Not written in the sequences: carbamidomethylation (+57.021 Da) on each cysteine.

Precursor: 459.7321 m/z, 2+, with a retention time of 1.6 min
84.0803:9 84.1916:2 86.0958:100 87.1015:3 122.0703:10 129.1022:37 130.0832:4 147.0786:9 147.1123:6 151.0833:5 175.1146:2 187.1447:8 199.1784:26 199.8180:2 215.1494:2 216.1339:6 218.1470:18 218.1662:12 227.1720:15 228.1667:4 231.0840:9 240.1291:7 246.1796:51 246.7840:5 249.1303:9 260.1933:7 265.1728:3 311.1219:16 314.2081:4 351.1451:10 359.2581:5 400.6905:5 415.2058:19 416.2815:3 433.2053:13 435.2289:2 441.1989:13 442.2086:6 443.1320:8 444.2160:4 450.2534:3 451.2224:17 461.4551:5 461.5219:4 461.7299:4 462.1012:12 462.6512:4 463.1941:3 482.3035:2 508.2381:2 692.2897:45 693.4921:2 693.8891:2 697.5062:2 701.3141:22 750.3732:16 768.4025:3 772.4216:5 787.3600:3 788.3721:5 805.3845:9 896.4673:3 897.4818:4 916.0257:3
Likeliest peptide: LIGEHEAK with a sodium ion in place of a proton (+21.982 Da) (unlocalised)
Probability: 90%
Peaks accounted for:
84.0803 → imm(K-NH3)
86.0958 → imm(L/I)
129.1022 → y1-H2O
130.0832 → y1-NH3
147.1123 → y1
199.1784 → a2
218.1470 → y2
227.1720 → b2
451.2224 → precursor-NH3^2
692.2897 → y6
701.3141 → b6
787.3600 → y7-H2O
805.3845 → y7

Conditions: Peptides were generated by digestion with trypsin. The spectra were recorded with CID fragmentation.